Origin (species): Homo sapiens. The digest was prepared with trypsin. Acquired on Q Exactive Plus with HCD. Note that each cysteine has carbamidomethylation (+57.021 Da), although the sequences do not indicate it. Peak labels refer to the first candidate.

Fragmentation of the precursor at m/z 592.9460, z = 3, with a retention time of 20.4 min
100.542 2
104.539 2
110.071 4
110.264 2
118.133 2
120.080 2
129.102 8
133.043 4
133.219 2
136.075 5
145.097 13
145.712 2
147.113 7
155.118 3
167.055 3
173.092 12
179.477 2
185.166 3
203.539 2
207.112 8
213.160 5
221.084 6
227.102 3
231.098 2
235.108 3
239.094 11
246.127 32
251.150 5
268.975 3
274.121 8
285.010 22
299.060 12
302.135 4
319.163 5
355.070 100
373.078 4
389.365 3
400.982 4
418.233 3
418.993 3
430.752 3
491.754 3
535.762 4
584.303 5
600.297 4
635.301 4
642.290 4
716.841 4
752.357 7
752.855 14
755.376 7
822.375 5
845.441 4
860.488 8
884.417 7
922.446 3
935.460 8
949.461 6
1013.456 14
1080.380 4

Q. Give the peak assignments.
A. 110.071 = imm H, 129.102 = y1-H2O, 133.043 = a1, 136.075 = imm Y, 147.113 = y1, 246.127 = a2, 274.121 = b2, 302.135 = y3-NH3, 319.163 = y3, 418.233 = y4, 491.754 = y9²⁺, 635.301 = y12²⁺, 716.841 = y13²⁺, 752.357 = y14²⁺, 845.441 = y8

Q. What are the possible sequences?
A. CIAYAESHDQALVGDK [0.99]